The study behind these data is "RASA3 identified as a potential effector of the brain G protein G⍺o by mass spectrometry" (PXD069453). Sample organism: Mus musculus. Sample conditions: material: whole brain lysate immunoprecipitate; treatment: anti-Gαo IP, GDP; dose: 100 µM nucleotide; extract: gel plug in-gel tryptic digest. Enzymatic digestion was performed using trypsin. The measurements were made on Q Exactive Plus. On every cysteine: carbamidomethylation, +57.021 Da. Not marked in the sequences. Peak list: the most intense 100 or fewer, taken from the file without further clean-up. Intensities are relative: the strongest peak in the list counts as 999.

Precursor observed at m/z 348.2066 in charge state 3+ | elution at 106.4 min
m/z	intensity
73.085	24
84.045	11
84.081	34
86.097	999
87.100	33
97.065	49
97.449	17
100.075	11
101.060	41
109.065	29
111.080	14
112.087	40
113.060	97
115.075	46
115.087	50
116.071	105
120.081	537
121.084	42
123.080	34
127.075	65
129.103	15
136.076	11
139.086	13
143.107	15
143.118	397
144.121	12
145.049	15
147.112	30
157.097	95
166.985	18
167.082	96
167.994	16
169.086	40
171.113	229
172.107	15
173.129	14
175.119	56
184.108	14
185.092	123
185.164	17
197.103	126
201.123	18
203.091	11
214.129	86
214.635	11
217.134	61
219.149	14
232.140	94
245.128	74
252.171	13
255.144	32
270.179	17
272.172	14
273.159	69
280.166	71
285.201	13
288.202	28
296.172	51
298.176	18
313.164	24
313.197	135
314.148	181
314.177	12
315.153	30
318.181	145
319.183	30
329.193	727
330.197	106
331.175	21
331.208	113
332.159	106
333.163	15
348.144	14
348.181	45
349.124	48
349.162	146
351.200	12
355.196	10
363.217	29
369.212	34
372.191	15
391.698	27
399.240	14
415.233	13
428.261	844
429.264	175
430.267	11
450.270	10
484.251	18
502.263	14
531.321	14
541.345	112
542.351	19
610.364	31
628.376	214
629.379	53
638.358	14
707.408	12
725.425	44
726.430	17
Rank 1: AVFPSIVGRP [confident, 99%]
Intensity explained: 78%
Backbone bonds with an ion: 8 of 9
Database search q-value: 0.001
Observed mass: 1041.598 Da
Peptide ends: one end was not made by the enzyme
Ions assigned: 86.097: imm L/I; 87.100: imm L/I isotope; 112.087: imm R-NH3; 116.071: y_1; 120.081: imm F; 121.084: imm F isotope; 129.103: int. VG-CO; 143.118: a_2; 144.121: a_2 isotope; 157.097: int. VG; 167.082: int. PS-H2O; 171.113: b_2; 173.129: int. SI-CO; 185.092: int. PS; 201.123: int. SI; 214.129: int. GR; 214.635: y_4^2; 217.134: int. FP-CO; 245.128: int. FP; 255.144: y_2-NH3; 270.179: int. IVG; 272.172: y_2; 280.166: int. PSI-H2O; 298.176: int. PSI; 313.197: int. VGR; 314.148: int. FPS-H2O; 315.153: int. FPS-H2O isotope; 318.181: b_3; 319.183: b_3 isotope; 329.193: y_3; 330.197: y_3 isotope; 332.159: int. FPS; 333.163: int. FPS isotope; 363.217: y_7^2; 415.233: b_4; 428.261: y_4; 429.264: y_4 isotope; 430.267: y_4 2nd isotope; 484.251: b_5-H2O; 502.263: b_5; 541.345: y_5; 542.351: y_5 isotope; 610.364: y_6-H2O; 628.376: y_6; 629.379: y_6 isotope; 725.425: y_7; 726.430: y_7 isotope